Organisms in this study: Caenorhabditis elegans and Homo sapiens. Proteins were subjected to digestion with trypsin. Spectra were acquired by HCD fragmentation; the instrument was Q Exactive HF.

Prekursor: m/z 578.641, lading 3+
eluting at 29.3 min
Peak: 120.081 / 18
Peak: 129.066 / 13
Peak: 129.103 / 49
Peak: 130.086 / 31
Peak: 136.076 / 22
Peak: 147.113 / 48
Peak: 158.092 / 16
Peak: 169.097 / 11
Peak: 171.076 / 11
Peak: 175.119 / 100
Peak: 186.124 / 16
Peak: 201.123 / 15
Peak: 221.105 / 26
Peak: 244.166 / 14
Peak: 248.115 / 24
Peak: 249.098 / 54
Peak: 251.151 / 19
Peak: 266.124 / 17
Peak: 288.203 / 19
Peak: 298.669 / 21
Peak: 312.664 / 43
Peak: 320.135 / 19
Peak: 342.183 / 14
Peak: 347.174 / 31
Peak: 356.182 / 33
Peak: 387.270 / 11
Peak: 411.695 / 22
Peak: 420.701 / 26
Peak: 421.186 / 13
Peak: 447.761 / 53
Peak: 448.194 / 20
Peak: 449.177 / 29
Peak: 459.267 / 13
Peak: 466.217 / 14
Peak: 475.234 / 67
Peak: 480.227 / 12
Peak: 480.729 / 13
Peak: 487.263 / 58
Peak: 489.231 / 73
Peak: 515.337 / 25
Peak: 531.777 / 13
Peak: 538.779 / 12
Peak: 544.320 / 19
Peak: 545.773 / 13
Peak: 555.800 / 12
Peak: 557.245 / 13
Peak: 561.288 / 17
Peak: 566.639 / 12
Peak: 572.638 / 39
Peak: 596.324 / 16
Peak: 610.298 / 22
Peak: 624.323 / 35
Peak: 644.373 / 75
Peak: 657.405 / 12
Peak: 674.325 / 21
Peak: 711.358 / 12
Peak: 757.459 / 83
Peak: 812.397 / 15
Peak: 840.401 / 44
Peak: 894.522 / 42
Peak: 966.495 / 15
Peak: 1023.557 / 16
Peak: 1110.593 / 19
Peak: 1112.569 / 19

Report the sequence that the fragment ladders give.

The precursor ion at m/z 578.641 carries charge 3+, so its neutral mass is 1732.901 Da.

y-ion ladder, read starting at the C-terminus, from H2O plus a proton (19.018):
y1 175.119: +156.101 = R
y2 288.203: +113.084 = L/I
y3 387.270: +99.067 = V
y4 515.337: +128.067 = Q
y5 644.373: +129.036 = E
y6 757.459: +113.086 = L/I
y7 894.522: +137.063 = H
y8 1023.557: +129.035 = E
y9 1110.593: +87.036 = S
MH+ - last y ion: 623.32 = a gap, not read here

Reading the b ions from the N-terminus, with a proton (1.007) as the start:
b 487.263: +486.256 = a gap, not read here
b 624.323: +137.060 = H
b 711.358: +87.035 = S
b 840.401: +129.043 = E

Putting the steps together: [gap 486.256]HSEHLEQVLR. This is not a full sequence. Mass does not tell L from I, so L stands for either.

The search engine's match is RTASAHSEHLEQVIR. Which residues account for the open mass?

RTASA accounts for the 486.256 gap (calc. 486.255).
Calculated mass 1732.897 Da; observed 1732.901 Da.

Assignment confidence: very strong, 99%
What each peak is:
175.119: y1+
288.203: y2+
387.270: y3+
515.337: y4+
644.373: y5+
757.459: y6+
894.522: y7+
447.761: y7++
1023.557: y8+
1110.593: y9+
555.800: y9++
487.263: b5+
624.323: b6+
312.664: b6++
711.358: b7+
356.182: b7++
840.401: b8+
420.701: b8++
489.231: b9++
545.773: b10++
610.298: b11++
674.325: b12++
158.092: y1-NH3+
347.174: b7-H2O++
411.695: b8-H2O++
480.227: b9-H2O++
459.267: a5+
596.324: a6+
812.397: a8+
572.638: precursor-H2O+++
251.151: internal HL
480.729: b9-H2O++ 13C